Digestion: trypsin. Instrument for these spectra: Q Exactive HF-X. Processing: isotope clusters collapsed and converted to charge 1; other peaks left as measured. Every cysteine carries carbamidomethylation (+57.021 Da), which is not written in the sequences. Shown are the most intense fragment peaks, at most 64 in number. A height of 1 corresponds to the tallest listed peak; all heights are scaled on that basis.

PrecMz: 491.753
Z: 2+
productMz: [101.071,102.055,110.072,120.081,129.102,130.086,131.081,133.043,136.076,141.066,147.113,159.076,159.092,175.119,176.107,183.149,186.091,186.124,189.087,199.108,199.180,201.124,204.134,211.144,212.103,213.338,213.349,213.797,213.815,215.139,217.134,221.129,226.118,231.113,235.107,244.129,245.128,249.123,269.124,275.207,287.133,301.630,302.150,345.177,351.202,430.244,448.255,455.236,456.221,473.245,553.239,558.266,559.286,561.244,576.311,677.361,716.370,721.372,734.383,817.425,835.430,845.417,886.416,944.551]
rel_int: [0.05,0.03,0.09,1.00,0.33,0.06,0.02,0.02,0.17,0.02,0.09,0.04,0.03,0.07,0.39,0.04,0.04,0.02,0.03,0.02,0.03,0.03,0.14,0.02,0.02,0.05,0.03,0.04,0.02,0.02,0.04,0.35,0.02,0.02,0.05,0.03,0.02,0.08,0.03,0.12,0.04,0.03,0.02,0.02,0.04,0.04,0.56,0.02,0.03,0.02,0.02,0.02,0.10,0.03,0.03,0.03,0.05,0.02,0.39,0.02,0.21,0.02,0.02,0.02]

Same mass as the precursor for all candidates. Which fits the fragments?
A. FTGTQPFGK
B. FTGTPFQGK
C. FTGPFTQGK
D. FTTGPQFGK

A. Matching b and y ions: 9 for A, 7 for B, 6 for C and 7 for D.

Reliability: high
Assigned peaks: 101.071 -> Imm-Q, 120.081 -> Imm-F, 129.102 -> y1-18, 130.086 -> y1-17, 131.081 -> TG-28 internal, 141.066 -> TG-18 internal, 147.113 -> y1, 159.076 -> TG internal, 186.124 -> y2-18, 204.134 -> y2, 217.134 -> PF-28 internal, 221.129 -> a2, 226.118 -> QP internal, 231.113 -> b2-18, 245.128 -> PF internal, 249.123 -> b2, 269.124 -> GTQ-18 internal, 287.133 -> GTQ internal, 302.150 -> PFG internal, 351.202 -> y3, 430.244 -> y4-18, 448.255 -> y4, 559.286 -> y5-17, 576.311 -> y5, 677.361 -> y6, 716.370 -> y7-18, 734.383 -> y7, 817.425 -> y8-18, 835.430 -> y8